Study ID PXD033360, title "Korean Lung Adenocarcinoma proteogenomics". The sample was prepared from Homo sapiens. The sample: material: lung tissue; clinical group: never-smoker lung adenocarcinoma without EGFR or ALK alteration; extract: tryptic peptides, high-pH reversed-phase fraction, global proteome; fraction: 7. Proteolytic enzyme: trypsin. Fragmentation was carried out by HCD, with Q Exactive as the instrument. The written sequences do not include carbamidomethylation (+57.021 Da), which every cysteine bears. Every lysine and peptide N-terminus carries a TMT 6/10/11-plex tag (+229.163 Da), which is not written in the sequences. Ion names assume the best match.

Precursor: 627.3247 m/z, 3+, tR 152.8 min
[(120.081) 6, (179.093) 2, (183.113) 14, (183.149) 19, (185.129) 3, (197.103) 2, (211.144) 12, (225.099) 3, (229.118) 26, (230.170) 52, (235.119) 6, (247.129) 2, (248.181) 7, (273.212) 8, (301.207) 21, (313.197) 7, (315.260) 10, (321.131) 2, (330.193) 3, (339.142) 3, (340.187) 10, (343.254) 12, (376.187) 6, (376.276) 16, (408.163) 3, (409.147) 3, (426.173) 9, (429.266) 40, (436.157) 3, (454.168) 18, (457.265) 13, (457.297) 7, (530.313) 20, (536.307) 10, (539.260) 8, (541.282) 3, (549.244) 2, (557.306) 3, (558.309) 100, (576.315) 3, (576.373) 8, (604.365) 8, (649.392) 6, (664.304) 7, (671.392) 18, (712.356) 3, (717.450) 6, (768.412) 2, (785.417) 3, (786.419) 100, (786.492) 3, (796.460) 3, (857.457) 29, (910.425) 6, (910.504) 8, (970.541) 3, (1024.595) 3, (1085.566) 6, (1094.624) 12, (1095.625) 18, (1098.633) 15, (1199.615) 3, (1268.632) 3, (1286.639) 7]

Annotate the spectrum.
y2 +EV: 247.13
y4 +PI: 457.27
y8: 910.43
b1 +A: 301.21
b2 +Q: 429.27
b3 +E: 558.31
b4 +L: 671.39
b5 +D: 786.42
b6 +A: 857.46
b7 +L: 970.54
b8 +D: 1085.57
b9 +N: 1199.62
b10 +S: 1286.64
b11++ +H: 712.36
y2-H2O: 229.12
y5-H2O: 576.32
y10-NH3++: 539.26
b3-NH3: 541.28
b5-H2O: 768.41
b10-H2O: 1268.63
a1: 273.21
a3: 530.31
int(PI-CO): 183.15
int(AL): 185.13
int(SH-CO): 197.10
int(PI): 211.14
int(SH): 225.10
int(HP): 235.12
int(NSH-H2O): 321.13
int(NSH): 339.14
int(PIE): 340.19
int(DNSH): 454.17
tag ion: 230.17

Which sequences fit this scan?
AQELDALDNSHPIEV
ID confidence: very strong

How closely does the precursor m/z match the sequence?
Against the calculated m/z of 627.3248, the error is -0.2 ppm.

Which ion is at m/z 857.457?
m/z 857.457 represents b6, namely the first 6 residues (AQELDA), charge 1+.

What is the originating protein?
Puromycin-sensitive aminopeptidase-like protein (NPEPPSL1, A6NEC2), residues 407 to 421; number of other genes with the same peptide: 1.